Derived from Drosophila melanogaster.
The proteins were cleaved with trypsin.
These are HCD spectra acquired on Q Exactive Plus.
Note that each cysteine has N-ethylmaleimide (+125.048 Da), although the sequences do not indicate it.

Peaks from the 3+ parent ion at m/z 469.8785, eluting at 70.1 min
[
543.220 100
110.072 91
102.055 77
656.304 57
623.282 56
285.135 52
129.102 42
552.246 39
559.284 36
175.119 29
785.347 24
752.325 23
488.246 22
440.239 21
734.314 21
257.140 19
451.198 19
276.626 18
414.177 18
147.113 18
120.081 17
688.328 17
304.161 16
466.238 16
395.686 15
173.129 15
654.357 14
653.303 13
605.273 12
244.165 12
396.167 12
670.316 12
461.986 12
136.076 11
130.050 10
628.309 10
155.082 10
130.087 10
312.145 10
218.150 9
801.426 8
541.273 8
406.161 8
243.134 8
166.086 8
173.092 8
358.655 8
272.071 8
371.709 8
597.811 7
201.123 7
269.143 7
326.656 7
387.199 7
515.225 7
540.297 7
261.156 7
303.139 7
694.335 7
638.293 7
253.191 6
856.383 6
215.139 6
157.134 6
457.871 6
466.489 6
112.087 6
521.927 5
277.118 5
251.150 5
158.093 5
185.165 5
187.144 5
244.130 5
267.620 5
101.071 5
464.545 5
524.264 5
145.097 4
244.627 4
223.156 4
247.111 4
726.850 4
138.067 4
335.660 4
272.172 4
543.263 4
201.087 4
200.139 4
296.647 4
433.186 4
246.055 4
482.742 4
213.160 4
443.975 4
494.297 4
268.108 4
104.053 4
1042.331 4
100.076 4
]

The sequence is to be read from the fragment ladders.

From precursor m/z 469.8785 and charge 3+, the neutral mass comes to 1406.614 Da.

y series, read from the C-terminus, beginning at water plus a proton (19.018):
y1 175.119: +156.101 = R
y2 304.161: +129.042 = E
y3 451.198: +147.037 = M(+15.99)
y4 552.246: +101.048 = T
y5 623.282: +71.036 = A
y6 752.325: +129.043 = E
Remainder from the last y ion to MH+: 655.30 = residues not identified by this step

The b series goes from the N-terminus, and its starting value is a proton (1.007):
b2 285.135: +284.128 = a gap that may be F + H (this step gives no order)
b3 414.177: +129.042 = E
b4 543.220: +129.043 = E
b5 656.304: +113.084 = L/I
b6 785.347: +129.043 = E
b7 856.383: +71.036 = A

These singly charged ions give only part of the sequence: <gap 284.128>EELEATM[Oxidation]ER. L stands for leucine or isoleucine, which have the same mass.

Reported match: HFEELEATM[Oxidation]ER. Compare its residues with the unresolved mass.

The gap of 284.128 is HF, calculated 284.127.
Its calculated mass is 1406.614 Da, and the precursor gives 1406.614.

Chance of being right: 0.99
Annotation: 175.12 y1 +R, 304.16 y2 +E, 451.20 y3 +M[Oxidation], 552.25 y4 +T, 276.63 y4(2+), 623.28 y5 +A, 312.15 y5(2+), 752.33 y6 +E, 285.14 b2 +HF, 414.18 b3 +E, 543.22 b4 +E, 656.30 b5 +L, 785.35 b6 +E, 856.38 b7 +A, 158.09 y1-NH3, 387.20 y3-CH4SO, 433.19 y3-H2O, 488.25 y4-CH4SO, 244.63 y4-CH4SO(2+), 267.62 y4-H2O(2+), 559.28 y5-CH4SO, 605.27 y5-H2O, 303.14 y5-H2O(2+), 688.33 y6-CH4SO, 734.31 y6-H2O, 396.17 b3-H2O, 638.29 b5-H2O, 257.14 a2, 515.23 a4, 628.31 a5, 145.10 int AT-CO, 155.08 int AT-H2O, 173.09 int AT, 201.09 int EA, 215.14 int EL-CO, 243.13 int EL, 277.12 int FE, 406.16 int FEE, 102.06 E immonium, 104.05 M immonium, 110.07 H immonium, 112.09 R-NH3 immonium, 120.08 F immonium